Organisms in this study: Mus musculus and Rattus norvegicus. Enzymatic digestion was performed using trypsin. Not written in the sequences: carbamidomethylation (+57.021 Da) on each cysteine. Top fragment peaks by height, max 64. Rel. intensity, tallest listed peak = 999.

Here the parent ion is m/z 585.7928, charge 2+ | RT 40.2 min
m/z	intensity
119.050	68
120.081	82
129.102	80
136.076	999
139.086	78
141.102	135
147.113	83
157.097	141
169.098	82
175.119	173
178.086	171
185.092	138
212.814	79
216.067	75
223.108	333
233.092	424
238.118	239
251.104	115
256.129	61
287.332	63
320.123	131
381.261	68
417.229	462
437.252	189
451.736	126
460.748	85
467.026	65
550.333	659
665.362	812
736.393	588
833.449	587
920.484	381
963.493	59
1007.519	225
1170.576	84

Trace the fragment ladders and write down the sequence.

The 2+ precursor ion, m/z 585.7928, has neutral mass 1169.571 Da.

Take water plus a proton (19.018) as the start and read the y series from the C-terminus:
y1 175.119: +156.101 = R
y3 437.252: +262.133 = maybe V + Y; order not shown
y4 550.333: +113.081 = L/I
y5 665.362: +115.029 = perhaps D
y6 736.393: +71.031 = A
y7 833.449: +97.056 = P
y8 920.484: +87.035 = S
y9 1007.519: +87.035 = S
Whole peptide (MH+) minus the last y ion: 163.06 = Y

These steps get as far as YSSPA[115.029]L[262.133]R, leaving the gaps open. L is written for L/I.

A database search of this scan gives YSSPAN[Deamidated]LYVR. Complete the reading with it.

The gap of 115.029 is N[Deamidated], calculated 115.027.
The gap of 262.133 is YV, calculated 262.132.
Total: 1169.572 Da calculated, 1169.571 Da from the precursor.

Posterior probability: 99%
Annotated peaks: Imm-Y at 136.076 | internal PA-CO at 141.102 | internal SP-CO at 157.097 | internal PA at 169.098 | y1 at 175.119 | internal SP at 185.092 | a2 at 223.108 | b2-H2O at 233.092 | internal SPA-H2O at 238.118 | b2 at 251.104 | internal SPA at 256.129 | b3-H2O at 320.123 | y7^2+ at 417.229 | y3 at 437.252 | y8-H2O^2+ at 451.736 | y8^2+ at 460.748 | y4 at 550.333 | y5 at 665.362 | y6 at 736.393 | y7 at 833.449 | y8 at 920.484 | y9 at 1007.519 | precursor at 1170.576